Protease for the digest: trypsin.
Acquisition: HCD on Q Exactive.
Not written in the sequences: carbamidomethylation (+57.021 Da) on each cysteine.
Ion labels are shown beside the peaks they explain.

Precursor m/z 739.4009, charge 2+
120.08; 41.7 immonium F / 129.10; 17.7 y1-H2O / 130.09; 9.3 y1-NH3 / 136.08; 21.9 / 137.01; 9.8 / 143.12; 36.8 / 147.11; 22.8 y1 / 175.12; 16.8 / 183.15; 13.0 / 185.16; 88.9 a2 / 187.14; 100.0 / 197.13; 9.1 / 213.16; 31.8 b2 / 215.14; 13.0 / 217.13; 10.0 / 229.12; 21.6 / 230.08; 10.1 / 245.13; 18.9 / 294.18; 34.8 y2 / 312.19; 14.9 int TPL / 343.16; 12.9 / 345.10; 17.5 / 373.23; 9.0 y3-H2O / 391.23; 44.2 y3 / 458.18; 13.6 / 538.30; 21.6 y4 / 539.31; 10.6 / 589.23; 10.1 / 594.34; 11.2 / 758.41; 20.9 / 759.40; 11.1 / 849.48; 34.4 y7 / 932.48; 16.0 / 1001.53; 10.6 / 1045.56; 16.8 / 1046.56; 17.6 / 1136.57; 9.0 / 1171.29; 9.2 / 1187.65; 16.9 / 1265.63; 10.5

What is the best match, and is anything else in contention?
* IVEDATPLTFPFK 0.99

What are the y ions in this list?
y1, y2, y3, y4 and y7.

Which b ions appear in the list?
b2.

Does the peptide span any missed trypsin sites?
Missed sites: 0.